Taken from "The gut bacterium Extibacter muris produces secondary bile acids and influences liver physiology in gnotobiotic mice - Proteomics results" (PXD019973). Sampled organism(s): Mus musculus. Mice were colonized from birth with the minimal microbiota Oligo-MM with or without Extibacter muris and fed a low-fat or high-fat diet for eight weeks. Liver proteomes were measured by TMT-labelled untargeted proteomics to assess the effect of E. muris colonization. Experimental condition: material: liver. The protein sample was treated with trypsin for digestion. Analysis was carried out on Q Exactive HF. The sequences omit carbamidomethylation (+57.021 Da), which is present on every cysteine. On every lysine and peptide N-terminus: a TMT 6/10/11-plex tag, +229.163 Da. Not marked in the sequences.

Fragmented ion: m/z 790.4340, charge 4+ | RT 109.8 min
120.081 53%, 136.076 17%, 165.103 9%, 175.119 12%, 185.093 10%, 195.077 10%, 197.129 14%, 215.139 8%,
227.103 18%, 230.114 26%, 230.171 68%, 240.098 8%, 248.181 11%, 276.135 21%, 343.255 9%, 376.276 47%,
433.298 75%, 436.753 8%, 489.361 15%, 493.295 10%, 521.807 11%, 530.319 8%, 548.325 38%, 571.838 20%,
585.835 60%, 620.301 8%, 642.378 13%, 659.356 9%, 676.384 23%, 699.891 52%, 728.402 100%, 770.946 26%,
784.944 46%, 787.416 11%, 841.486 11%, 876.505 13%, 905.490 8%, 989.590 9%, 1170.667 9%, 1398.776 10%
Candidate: RVQQMIGQIDGLITQLETTQQDGK
Reliability: 99%
Mods: only the fixed ones
Calculated monoisotopic mass: 3157.7171 Da
Matched intensity: 71%
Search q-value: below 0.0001
Order not shown by the fragments: R1-M5, T14-T18, T19-Q20
Peak labels:
* 376.276 = y1 +K
* 433.298 = y2 +G
* 548.325 = y3 +D
* 676.384 = y4 +Q
* 905.490 = y6 +TQ
* 436.753 = b5(2+)
* 493.295 = b6(2+) +I
* 521.807 = b7(2+) +G
* 1170.667 = b8 +Q
* 585.835 = b8(2+)
* 642.378 = b9(2+) +I
* 1398.776 = b10 +D
* 699.891 = b10(2+)
* 728.402 = b11(2+) +G
* 784.944 = b12(2+) +L
* 841.486 = b13(2+) +I
* 530.319 = y3-H2O
* 659.356 = y4-NH3
* 787.416 = y5-NH3
* 197.129 = int. IT-H2O
* 215.139 = int. IT
* 230.114 = int. TQ
* 230.171 = tag ion